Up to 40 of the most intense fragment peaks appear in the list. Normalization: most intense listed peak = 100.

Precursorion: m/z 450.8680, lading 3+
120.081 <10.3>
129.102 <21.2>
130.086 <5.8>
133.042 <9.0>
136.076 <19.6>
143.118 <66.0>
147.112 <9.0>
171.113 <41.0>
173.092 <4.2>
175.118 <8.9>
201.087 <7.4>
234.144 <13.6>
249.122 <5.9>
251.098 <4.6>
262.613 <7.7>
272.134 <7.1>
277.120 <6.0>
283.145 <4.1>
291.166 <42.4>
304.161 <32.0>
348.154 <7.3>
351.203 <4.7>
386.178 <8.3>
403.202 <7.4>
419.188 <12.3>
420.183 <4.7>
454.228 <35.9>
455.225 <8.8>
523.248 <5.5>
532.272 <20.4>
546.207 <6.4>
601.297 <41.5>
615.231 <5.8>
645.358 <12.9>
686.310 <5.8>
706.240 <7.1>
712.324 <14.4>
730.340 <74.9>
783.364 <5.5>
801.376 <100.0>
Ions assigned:
  175.118 y1
  304.161 y2
  419.188 y3
  532.272 y4
  645.358 y5
  403.202 y6++
  272.134 b2
  386.178 b3
  546.207 b4
  706.240 b5
  133.042 imm(C(cam))
Peptide call: RDNC(cam)C(cam)ILDER, secure, 99%
Modifications: carbamidomethylation on C4 and carbamidomethylation on C5; Molecular formula: C51H87N19O20S2; Precursor error: +0.4 ppm; Share of listed intensity explained: 18%; Bond coverage: 8 of 9; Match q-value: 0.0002; Species: Homo sapiens; Order taken from the database: R1-D2

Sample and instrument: The sample analysed here came from Homo sapiens. Sample conditions: material: L-PRF conditioned medium; extract: conditioned medium, 3 kDa ultrafiltration. Enzyme: trypsin. Spectra from LTQ Orbitrap Elite, fragmentation method HCD.